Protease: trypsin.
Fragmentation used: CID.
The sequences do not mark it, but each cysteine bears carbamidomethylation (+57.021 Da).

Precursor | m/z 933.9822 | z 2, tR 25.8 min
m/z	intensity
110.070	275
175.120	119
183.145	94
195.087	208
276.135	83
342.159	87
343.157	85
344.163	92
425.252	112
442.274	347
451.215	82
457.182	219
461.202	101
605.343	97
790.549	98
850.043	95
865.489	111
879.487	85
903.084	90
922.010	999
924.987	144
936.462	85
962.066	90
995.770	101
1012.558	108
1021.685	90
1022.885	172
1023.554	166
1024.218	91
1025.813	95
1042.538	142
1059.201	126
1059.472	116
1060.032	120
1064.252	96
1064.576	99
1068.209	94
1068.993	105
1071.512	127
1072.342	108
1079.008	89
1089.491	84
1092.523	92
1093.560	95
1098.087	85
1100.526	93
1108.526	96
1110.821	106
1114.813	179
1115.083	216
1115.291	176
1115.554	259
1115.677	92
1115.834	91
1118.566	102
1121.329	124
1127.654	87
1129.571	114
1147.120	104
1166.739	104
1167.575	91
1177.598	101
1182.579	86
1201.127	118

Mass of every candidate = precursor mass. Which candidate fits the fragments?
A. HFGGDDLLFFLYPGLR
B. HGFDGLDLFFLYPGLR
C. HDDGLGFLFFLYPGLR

B; HGFDGLDLFFLYPGLR.

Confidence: 99%
What each peak is: immonium H 110.070; y1+ 175.120; b2+ 195.087; b3+ 342.159; y4-NH3+ 425.252; y4+ 442.274; b4+ 457.182; y5+ 605.343; y7+ 865.489; parent-H2O++ 924.987; y8+ 1012.558